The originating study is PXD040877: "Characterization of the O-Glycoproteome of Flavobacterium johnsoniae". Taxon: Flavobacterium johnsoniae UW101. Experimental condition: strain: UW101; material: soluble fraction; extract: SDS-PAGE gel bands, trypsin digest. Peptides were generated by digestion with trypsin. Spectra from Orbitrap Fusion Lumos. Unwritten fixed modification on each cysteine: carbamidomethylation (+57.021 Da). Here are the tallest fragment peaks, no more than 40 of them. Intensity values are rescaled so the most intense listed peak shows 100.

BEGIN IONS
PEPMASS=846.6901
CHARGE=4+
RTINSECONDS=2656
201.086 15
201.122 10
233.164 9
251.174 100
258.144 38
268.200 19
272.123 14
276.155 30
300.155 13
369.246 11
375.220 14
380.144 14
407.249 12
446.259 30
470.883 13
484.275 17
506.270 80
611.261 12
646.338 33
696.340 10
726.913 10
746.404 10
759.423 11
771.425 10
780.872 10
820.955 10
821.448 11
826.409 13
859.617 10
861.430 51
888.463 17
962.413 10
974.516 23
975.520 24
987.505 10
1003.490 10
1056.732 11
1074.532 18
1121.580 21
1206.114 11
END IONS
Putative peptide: (+26)-LKTDYVDLFLLHRPSPLM(ox)QADEIAEAVEK
Certainty: leaning
Observed mass: 3382.731 Da
What each peak is:
m/z 201.086: internal AE
m/z 251.174: b2-NH3
m/z 258.144: y2-H2O
m/z 268.200: b2
m/z 272.123: internal AEA
m/z 276.155: y2
m/z 300.155: internal EAV
m/z 369.246: b3
m/z 375.220: y3
m/z 380.144: internal TDY
m/z 407.249: internal LHR
m/z 446.259: y4
m/z 484.275: b4
m/z 646.338: y6
m/z 746.404: b6
m/z 759.423: y7
m/z 820.955: b13++
m/z 861.430: b7
m/z 888.463: y8
m/z 974.516: b8
m/z 975.520: b8 isotope
m/z 1003.490: y9
m/z 1074.532: y10
m/z 1121.580: b9